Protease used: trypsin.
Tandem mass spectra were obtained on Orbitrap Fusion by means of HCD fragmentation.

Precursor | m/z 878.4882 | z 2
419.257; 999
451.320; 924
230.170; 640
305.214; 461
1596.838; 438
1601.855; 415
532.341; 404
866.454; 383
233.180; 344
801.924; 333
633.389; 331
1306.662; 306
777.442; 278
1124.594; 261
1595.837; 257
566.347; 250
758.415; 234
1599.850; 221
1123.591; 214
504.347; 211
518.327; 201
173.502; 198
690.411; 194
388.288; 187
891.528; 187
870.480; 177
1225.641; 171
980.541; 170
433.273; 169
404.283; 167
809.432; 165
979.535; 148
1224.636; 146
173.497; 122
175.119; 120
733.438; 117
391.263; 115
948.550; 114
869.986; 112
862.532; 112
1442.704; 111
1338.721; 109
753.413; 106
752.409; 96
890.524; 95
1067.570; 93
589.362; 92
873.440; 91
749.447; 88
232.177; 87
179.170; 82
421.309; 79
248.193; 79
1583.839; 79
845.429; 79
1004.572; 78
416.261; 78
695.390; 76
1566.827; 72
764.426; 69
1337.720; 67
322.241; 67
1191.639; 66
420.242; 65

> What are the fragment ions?
y1 (451.320), y2 (566.347), y3 (695.390), y4 (752.409), y5 (809.432), y6 (866.454), y7 (979.535), y9 (1123.591), y10 (1224.636), y11 (1337.720), b1 (419.257), b2 (532.341), b3 (633.389), b4 (690.411), b5 (777.442), b6 (890.524), b8 (1004.572), a1 (391.263), a2 (504.347), a5 (749.447), a6 (862.532), tag ion (305.214), y7 13C (980.541), y9 13C (1124.594), y10 13C (1225.641), y11 13C (1338.721)

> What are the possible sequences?
[TMTpro]-NLTGSLGGGEDK[TMTpro] (99%)

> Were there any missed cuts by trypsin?
Missed sites: 0.

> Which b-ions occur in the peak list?
b1, b2, b3, b4, b5, b6 and b8.

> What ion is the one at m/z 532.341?
The peak at m/z 532.341 belongs to b2, i.e. the first 2 residues (NL), charge 1+.

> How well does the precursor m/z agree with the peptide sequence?
The theoretical value, m/z 878.4903, yields a relative error of -2.3 ppm.